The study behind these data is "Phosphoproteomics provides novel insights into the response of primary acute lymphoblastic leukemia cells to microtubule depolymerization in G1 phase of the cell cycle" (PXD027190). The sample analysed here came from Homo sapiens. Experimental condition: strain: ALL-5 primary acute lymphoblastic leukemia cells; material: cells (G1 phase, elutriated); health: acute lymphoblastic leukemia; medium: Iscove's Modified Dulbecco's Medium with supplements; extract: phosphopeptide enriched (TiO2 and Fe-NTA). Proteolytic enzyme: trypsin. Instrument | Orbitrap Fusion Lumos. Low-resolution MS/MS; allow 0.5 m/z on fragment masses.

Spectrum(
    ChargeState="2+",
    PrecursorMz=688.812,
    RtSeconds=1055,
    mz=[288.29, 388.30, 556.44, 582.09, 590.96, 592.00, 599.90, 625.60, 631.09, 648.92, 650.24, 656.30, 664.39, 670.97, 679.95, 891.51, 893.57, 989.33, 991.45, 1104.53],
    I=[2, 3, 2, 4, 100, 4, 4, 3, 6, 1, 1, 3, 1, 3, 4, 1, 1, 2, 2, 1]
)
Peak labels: 288.29 = y2 | 388.30 = b2 | 891.51 = y8-H3PO4 | 625.60 = b5-H3PO4 | 991.45 = b8-H3PO4 | 1104.53 = b9-H3PO4 | 679.95 = precursor-H2O++
Peptide candidates:
- (tmt)-SAPAS(ph)QAS(ph)LR (confidence 90%)
Modified residues: a TMT 6/10/11-plex tag on the N-terminus, phosphorylation on S5 and phosphorylation on S8; Elemental formula: C48[13C]4H92N15[15N]O23P2; Theoretical neutral mass: 1375.6101 Da; Intensity explained: 11%; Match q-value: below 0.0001; From protein: Nuclear mitotic apparatus protein 1 (NUMA1, Q14980); Species: Homo sapiens; Precursor neutral mass: 1375.609 Da